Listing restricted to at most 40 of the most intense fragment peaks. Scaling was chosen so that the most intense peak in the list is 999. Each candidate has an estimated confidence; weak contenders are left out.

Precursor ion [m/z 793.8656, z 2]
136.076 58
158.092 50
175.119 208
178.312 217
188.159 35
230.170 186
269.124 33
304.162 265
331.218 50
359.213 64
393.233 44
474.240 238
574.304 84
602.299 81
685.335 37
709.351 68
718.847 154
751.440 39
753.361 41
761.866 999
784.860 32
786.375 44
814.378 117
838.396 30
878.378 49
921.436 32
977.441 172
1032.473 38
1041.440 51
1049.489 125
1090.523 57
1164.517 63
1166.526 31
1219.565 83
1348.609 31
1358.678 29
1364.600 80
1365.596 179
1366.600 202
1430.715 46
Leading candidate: (+229.16)-EDQM(+15.99)EYIEER
Estimated probability: 0.50
Competing matches: (+229.16)-EDQM(+15.99)EYLEER [0.50]
The I/L forms fit the peaks equally well.
Fragment ions, taking the likeliest candidate: 136.076 immonium Y | 158.092 y1-NH3 | 175.119 y1 | 230.170 intact tag | 304.162 y2 | 331.218 a1 | 359.213 b1 | 474.240 b2 | 574.304 a3 | 602.299 b3 | 685.335 b4-CH4SO | 709.351 y5 | 761.866 parent-CH4SO++ | 784.860 parent-H2O++ | 814.378 b5-CH4SO | 838.396 y6 | 878.378 b5 | 921.436 y7-CH4SO | 977.441 b6-CH4SO | 1041.440 b6 | 1049.489 y8-CH4SO | 1090.523 b7-CH4SO | 1164.517 y9-CH4SO | 1219.565 b8-CH4SO | 1348.609 b9-CH4SO

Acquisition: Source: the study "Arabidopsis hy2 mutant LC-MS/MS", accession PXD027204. Sample from Arabidopsis thaliana. Recorded for this sample: strain: Col-4; material: seedlings; genotype: wild type; medium: half-strength Murashige and Skoog, 1% sucrose, agar; fraction: 5. The peptides result from digestion with trypsin. Acquired on Orbitrap Fusion Lumos with HCD.